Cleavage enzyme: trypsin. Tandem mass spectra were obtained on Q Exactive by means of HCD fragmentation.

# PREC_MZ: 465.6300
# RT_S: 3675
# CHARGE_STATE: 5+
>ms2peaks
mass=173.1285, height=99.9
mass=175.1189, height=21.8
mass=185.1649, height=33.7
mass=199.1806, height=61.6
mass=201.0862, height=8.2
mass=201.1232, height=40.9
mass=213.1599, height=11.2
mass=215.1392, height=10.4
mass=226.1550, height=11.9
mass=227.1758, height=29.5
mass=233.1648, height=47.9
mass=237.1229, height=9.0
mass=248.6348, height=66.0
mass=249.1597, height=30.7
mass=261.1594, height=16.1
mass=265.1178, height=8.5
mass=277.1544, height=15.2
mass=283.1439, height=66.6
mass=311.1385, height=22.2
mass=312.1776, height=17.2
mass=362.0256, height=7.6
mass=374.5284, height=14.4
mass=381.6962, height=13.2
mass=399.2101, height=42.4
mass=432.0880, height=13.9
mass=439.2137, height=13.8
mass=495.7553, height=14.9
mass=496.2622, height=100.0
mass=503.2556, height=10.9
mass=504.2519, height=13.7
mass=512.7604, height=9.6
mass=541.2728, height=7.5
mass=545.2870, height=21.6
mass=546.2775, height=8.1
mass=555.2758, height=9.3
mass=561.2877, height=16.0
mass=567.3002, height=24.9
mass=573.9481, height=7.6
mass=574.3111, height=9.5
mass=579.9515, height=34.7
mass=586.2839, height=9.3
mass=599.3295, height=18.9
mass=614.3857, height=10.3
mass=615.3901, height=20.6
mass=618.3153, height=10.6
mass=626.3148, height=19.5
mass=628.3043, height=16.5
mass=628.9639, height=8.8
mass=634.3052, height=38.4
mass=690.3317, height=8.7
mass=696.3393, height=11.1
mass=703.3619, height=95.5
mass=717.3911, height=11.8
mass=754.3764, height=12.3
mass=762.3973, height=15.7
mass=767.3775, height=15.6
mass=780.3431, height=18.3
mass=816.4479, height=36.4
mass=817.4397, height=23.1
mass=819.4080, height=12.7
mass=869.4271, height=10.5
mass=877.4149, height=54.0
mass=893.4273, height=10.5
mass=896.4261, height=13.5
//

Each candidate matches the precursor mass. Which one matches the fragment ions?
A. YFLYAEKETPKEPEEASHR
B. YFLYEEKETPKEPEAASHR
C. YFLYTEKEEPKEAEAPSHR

YFLYTEKEEPKEAEAPSHR, candidate C. In terms of matched b and y ions, the counts are 7 for A, 12 for B and 19 for C.

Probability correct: 99%
Matched peaks: [(175.12, "y1+"), (248.63, "y4++"), (283.14, "a2+"), (311.14, "b2+"), (312.18, "y2+"), (374.53, "y10+++"), (399.21, "y3+"), (496.26, "y4+"), (503.26, "y13+++"), (504.25, "y9-NH3++"), (512.76, "y9++"), (555.28, "int PKEAE"), (561.29, "y10++"), (567.30, "y5+"), (579.95, "y15+++"), (626.31, "int PKEAEA"), (634.31, "y16+++"), (690.33, "y12++"), (696.34, "y6+"), (754.38, "y13++"), (767.38, "y7+"), (869.43, "y15++"), (896.43, "y8+")]